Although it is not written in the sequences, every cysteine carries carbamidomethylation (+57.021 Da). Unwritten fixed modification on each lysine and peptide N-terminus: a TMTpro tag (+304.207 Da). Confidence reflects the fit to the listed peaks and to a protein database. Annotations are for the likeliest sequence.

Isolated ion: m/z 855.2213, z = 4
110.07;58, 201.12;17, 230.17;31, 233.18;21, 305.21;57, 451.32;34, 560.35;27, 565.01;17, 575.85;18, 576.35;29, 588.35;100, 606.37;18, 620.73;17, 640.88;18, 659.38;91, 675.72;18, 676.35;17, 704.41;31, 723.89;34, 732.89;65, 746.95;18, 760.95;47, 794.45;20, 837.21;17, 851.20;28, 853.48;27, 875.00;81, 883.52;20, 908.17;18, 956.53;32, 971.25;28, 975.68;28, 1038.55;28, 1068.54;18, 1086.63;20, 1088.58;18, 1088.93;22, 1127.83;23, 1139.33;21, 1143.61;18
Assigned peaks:
451.32: y1
853.48: y4
1038.55: y6
575.85: b5++
704.41: b7++
760.95: b8++
875.00: b10++
956.53: b11++
1086.63: b13++
110.07: imm H
305.21: whole tag
Top candidate: KGENIEQILDYLFAHGQLCEK, probability 90%
PTMs: only the fixed ones
Elemental formula: C135[13C]21H248N32[15N]6O44S
Theoretical neutral mass: 3416.8584 Da
Precursor mass error: -0.7 ppm
Bond coverage: 9 of 20
Observed mass: 3416.856 Da
Residues whose order the peaks leave open: K1-I5, E6-Q7, L9-D10, L12-F13, A14-H15, G16-Q17, L18-E20

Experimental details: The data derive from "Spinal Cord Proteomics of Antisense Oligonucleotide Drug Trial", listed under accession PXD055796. The sample originates from Homo sapiens. Sample details: run type: fraction series; material: spinal cord tissue; extract: high-pH reversed-phase peptide fraction; fraction: 24. The digest was prepared with trypsin. Instrument and fragmentation method: Orbitrap Astral, HCD.